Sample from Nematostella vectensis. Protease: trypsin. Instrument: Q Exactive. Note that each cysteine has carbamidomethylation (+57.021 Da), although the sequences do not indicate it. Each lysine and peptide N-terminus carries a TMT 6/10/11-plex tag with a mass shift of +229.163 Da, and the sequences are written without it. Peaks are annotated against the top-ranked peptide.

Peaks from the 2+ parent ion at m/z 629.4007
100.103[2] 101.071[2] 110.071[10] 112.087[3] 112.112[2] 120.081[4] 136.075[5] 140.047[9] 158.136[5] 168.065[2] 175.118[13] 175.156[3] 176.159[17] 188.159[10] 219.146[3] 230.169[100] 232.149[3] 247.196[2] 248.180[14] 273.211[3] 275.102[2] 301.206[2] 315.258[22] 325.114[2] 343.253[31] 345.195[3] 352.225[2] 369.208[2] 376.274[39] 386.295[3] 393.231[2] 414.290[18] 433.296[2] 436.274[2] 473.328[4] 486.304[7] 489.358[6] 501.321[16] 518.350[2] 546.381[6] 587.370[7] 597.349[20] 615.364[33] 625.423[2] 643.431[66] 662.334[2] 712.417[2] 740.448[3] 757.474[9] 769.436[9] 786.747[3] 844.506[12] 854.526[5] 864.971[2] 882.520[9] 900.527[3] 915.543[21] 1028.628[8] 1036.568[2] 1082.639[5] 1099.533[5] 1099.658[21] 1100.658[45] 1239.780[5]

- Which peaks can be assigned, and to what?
  230.17 tag ion
643.43 y4
376.27 y1
615.36 b4
343.25 b1
315.26 a1
915.54 y7
597.35 b4-H2O
414.29 b2
501.32 b3
844.51 y6
882.52 b7
769.44 b6
757.47 y5
587.37 a4
546.38 y3
489.36 y2
854.53 a7
473.33 a3
386.30 a2
740.45 y5-NH3
712.42 b5
625.42 y4-H2O

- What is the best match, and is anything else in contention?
  IASNPGIK, 99%

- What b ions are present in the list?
  b1, b2, b3, b4, b5, b6 and b7.